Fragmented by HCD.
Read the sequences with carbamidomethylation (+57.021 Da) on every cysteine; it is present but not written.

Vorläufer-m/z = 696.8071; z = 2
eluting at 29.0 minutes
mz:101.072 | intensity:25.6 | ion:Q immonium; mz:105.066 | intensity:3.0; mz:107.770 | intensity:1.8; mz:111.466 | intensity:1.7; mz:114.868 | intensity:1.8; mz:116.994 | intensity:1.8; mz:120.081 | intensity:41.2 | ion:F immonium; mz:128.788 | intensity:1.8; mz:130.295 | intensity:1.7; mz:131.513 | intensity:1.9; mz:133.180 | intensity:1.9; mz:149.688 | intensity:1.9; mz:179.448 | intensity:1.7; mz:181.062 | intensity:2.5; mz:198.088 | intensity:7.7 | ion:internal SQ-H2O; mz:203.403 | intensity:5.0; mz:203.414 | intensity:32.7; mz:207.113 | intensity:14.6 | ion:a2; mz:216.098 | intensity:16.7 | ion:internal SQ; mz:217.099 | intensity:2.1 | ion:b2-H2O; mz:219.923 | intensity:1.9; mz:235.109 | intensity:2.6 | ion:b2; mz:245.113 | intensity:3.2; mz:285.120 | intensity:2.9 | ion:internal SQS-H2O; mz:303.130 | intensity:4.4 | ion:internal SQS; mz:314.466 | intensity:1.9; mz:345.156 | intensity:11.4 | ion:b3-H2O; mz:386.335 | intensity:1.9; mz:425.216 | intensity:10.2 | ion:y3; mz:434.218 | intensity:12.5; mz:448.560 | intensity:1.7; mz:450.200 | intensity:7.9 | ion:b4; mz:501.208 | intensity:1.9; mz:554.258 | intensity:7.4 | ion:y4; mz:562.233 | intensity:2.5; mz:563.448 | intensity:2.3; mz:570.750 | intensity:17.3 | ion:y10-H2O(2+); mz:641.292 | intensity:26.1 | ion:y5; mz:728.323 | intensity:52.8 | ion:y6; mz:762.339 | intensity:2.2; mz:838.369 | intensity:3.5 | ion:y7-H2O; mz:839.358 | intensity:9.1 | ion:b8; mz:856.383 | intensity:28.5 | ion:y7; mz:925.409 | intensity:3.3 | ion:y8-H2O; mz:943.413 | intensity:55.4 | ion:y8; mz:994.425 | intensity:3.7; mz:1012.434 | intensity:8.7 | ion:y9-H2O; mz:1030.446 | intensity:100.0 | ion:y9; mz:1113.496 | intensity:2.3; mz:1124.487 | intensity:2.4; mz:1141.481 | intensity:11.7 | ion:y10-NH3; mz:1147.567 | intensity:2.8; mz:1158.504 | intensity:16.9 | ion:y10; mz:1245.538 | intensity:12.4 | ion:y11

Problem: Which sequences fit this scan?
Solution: FSQSSQSSQ[+0.9840]RYS
Confidence in the match: high
Lower-ranked matches: n/a